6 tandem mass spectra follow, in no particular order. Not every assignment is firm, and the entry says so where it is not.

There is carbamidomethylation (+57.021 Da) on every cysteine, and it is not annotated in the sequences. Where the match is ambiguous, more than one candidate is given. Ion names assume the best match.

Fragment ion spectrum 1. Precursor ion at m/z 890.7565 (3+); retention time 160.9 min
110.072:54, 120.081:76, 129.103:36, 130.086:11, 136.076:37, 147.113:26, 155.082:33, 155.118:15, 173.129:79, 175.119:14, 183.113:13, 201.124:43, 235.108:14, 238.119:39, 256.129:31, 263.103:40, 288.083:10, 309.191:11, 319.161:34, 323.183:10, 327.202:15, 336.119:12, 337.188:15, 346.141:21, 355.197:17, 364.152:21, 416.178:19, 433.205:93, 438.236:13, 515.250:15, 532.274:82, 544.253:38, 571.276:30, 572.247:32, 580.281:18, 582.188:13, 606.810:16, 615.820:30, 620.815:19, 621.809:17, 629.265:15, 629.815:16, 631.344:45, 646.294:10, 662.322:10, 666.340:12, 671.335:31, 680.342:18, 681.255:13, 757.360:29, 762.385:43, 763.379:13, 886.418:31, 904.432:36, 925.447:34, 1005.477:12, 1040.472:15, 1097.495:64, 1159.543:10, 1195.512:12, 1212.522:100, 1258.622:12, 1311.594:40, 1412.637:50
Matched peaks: y1 = 147.113; y3 = 319.161; y4 = 433.205; y5 = 532.274; y6 = 631.344; y7 = 762.385; y8 = 925.447; y9 = 1040.472; y10 = 1097.495; y11 = 1212.522; y12 = 1311.594; y13 = 1412.637; b2 = 263.103; b3 = 364.152; b5 = 572.247; b6 = 629.265; b7 = 757.360; b8 = 904.432; b11++ = 580.281; b12 = 1258.622; b12++ = 629.815; b13++ = 680.342; y1-H2O = 129.103; y1-NH3 = 130.086; y4-NH3 = 416.178; y5-NH3 = 515.250; b3-H2O = 346.141; b8-H2O = 886.418; b11-H2O++ = 571.276; b12-H2O++ = 620.815; b13-H2O++ = 671.335; a2 = 235.108; a5 = 544.253; internal PG = 155.082; internal TV-CO = 173.129; internal TV-H2O = 183.113; internal TV = 201.124; internal PGT-H2O = 238.119; internal PGT = 256.129; internal DGD = 288.083; internal HGK = 323.183; internal GDY = 336.119; internal PGTV = 355.197; immonium H = 110.072; immonium F = 120.081; immonium Y = 136.076
Proposed peptide: FDTAHGKFPGTVTVDGDYMVVNGDK (confidence 99%)
Theoretical neutral mass: 2669.2432 Da | Precursor error: +1.7 ppm | Precursor neutral mass: 2669.248 Da

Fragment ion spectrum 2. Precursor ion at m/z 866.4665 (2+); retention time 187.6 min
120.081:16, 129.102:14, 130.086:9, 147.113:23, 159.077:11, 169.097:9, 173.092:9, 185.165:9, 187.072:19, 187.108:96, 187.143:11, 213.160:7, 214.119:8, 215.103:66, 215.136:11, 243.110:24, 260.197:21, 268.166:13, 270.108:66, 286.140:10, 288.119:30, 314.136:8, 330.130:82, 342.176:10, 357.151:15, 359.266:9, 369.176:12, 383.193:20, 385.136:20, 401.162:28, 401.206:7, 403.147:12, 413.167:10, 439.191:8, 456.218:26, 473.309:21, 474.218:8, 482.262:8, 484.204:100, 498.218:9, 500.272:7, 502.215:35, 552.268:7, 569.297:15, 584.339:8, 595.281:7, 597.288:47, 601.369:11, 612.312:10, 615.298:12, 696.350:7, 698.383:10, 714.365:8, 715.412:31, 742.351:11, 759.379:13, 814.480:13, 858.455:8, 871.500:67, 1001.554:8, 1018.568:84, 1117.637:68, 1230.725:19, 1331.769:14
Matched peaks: y1 = 147.113; y2 = 260.197; y3 = 359.266; y4 = 473.309; y5 = 601.369; y6 = 715.412; y7 = 814.480; y8 = 871.500; y9 = 1018.568; y10 = 1117.637; y11 = 1230.725; y12 = 1331.769; b2 = 215.103; b3 = 330.130; b5 = 502.215; b6 = 615.298; b7 = 714.365; y1-H2O = 129.102; y1-NH3 = 130.086; y5-NH3 = 584.339; y6-NH3 = 698.383; b5-H2O = 484.204; b6-H2O = 597.288; b7-H2O = 696.350; a2 = 187.108; a5 = 474.218; internal DA-CO = 159.077; internal AT = 173.092; internal IV-CO = 185.165; internal DA = 187.072; internal IV = 213.160; internal VN = 214.119; internal NQ = 243.110; internal DAT-H2O = 270.108; internal VDA = 286.140; internal DAT = 288.119; internal VNQ = 342.176; internal NQN = 357.151; internal DATI = 401.206; internal VNQN = 456.218; immonium F = 120.081
Proposed peptide: DVDATIVFGVNQNVLK (confidence 99%)
Theoretical neutral mass: 1730.9203 Da | Precursor error: -1.1 ppm | Precursor neutral mass: 1730.918 Da

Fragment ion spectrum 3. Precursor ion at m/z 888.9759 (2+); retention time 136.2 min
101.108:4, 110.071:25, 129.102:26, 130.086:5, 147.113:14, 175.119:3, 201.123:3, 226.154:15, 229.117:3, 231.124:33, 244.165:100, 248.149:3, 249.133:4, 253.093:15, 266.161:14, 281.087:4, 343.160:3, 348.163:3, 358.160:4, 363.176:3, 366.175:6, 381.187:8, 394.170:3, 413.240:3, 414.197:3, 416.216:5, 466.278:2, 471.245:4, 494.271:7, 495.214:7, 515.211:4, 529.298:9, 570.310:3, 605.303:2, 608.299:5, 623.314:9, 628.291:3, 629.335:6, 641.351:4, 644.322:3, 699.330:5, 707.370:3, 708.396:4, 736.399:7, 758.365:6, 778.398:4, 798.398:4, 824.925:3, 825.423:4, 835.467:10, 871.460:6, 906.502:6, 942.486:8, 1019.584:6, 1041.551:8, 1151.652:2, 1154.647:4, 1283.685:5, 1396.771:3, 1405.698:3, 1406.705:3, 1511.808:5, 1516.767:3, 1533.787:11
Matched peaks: y1 = 147.113; y2 = 244.165; y4 = 416.216; y5 = 529.298; y6 = 644.322; y7 = 758.365; y8 = 871.460; y9 = 942.486; y10 = 1041.551; y11 = 1154.647; y12 = 1283.685; y13 = 1396.771; y14 = 1511.808; y15++ = 824.925; b2 = 266.161; b3 = 381.187; b4 = 494.271; b5 = 623.314; b6 = 736.399; b7 = 835.467; b8 = 906.502; b9 = 1019.584; b14 = 1533.787; y1-H2O = 129.102; y1-NH3 = 130.086; y2-H2O = 226.154; b2-H2O = 248.149; b2-NH3 = 249.133; b3-H2O = 363.176; b5-H2O = 605.303; b14-NH3 = 1516.767; a1 = 101.108; a4 = 466.278; internal DI-CO = 201.123; internal DI = 229.117; internal HD = 253.093; internal IND = 343.160; internal DIE = 358.160; internal HDI = 366.175; internal EIVA = 413.240; internal AIND = 414.197; internal DIEI = 471.245; immonium H = 110.071; y15++ isotope = 825.423
Proposed peptide: KHDIEIVAINDLGDPK (confidence 99%)
Theoretical neutral mass: 1775.9418 Da | Precursor error: -2.5 ppm | Precursor neutral mass: 1775.937 Da

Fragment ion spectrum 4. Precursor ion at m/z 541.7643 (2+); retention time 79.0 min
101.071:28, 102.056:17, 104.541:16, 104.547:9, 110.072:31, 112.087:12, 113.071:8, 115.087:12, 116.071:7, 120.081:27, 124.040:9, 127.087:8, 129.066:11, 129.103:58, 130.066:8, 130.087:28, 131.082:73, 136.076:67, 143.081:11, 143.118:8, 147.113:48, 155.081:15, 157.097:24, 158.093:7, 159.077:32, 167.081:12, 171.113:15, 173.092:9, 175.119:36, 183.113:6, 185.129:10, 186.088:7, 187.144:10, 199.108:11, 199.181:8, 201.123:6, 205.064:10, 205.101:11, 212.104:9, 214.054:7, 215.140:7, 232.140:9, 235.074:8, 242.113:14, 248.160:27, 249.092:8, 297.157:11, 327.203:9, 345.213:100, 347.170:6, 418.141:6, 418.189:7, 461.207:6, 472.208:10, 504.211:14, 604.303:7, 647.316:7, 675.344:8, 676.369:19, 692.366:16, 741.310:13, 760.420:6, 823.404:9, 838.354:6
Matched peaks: y1 = 147.113; y2 = 248.160; y3 = 345.213; y6 = 676.369; y7 = 823.404; b2 = 159.077; y1-H2O = 129.103; y1-NH3 = 130.087; y3-H2O = 327.203; b3-H2O = 242.113; a2 = 131.082
Proposed peptide: SATM[Oxidation]SMIPTK (confidence 60%); else SATMSM[Oxidation]IPTK (confidence 40%)
Positional isomers that this scan does not fully resolve.
Precursor neutral mass: 1081.514 Da

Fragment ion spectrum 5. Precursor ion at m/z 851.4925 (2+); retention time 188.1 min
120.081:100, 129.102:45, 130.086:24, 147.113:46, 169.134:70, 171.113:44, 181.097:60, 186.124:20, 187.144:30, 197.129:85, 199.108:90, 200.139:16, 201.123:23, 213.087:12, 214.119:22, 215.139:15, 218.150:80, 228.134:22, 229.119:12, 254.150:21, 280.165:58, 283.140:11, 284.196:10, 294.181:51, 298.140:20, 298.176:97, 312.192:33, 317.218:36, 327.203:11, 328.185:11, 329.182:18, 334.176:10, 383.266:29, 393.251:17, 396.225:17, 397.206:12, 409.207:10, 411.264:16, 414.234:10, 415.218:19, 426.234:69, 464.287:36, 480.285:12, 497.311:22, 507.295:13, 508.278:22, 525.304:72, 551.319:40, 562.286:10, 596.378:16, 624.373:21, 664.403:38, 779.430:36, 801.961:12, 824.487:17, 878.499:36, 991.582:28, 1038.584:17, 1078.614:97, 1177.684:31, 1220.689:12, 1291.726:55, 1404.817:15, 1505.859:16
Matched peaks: y1 = 147.113; y2 = 218.150; y3 = 317.218; y4 = 464.287; y5 = 551.319; y6 = 664.403; y7 = 779.430; y8 = 878.499; y9 = 991.582; y10 = 1078.614; y11 = 1177.684; y12 = 1291.726; y13 = 1404.817; y14 = 1505.859; y15++ = 801.961; b2 = 197.129; b3 = 298.176; b4 = 411.264; b5 = 525.304; b6 = 624.373; b8 = 824.487; b10 = 1038.584; y1-H2O = 129.102; y1-NH3 = 130.086; y2-H2O = 200.139; y2-NH3 = 201.123; b3-H2O = 280.165; b4-H2O = 393.251; b5-H2O = 507.295; b5-NH3 = 508.278; b12-H2O = 1220.689; a2 = 169.134; a4 = 383.266; a5 = 497.311; a6 = 596.378; internal VA = 171.113; internal PT-H2O = 181.097; internal NV-CO = 186.124; internal TI-CO = 187.144; internal PT = 199.108; internal NV = 214.119; internal TI = 215.139; internal IN = 228.134; internal DL = 229.119; internal PTI-H2O = 294.181; internal PTI = 312.192; internal INV = 327.203; internal LVD = 328.185; internal TIN = 329.182; internal SFV = 334.176; internal INVS = 414.234; internal SLVD = 415.218; internal PTIN = 426.234; immonium F = 120.081
Proposed peptide: VPTINVSLVDLSFVAK (confidence 99%)
Theoretical neutral mass: 1700.9713 Da | Precursor error: -0.5 ppm | Precursor neutral mass: 1700.970 Da

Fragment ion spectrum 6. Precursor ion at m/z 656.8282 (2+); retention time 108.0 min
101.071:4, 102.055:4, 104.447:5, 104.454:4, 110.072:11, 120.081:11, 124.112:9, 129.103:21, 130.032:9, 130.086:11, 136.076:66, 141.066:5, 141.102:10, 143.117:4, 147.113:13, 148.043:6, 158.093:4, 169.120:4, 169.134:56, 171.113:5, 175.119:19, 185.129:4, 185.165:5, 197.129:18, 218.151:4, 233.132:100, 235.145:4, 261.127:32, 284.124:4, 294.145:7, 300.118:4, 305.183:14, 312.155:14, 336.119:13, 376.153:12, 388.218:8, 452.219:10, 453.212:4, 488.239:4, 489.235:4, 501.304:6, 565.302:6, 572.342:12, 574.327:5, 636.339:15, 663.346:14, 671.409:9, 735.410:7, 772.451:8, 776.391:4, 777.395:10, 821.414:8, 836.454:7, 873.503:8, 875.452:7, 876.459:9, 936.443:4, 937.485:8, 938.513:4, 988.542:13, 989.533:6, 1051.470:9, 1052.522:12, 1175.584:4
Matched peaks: y1 = 147.113; y2 = 218.151; y3 = 305.183; y4 = 452.219; y5 = 565.302; y6 = 636.339; y7 = 735.410; y8 = 836.454; y10 = 1052.522; b2 = 261.127; b3 = 376.153; y1-H2O = 129.103; y1-NH3 = 130.086; y4-CH4SO = 388.218; y5-CH4SO = 501.304; y6-CH4SO = 572.342; y7-CH4SO = 671.409; y9-CH4SO = 873.503; b2-CH4SO = 197.129; b3-CH4SO = 312.155; a2 = 233.132
Proposed peptide: M[Oxidation]LDTTVALM[Oxidation]SAK (confidence 99%)
Theoretical neutral mass: 1311.6414 Da | Precursor error: +0.3 ppm | Precursor neutral mass: 1311.642 Da

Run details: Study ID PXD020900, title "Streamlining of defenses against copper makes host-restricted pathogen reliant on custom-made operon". Material from Bordetella bronchiseptica was analysed. The digest was prepared with trypsin. The spectra were recorded on Q Exactive.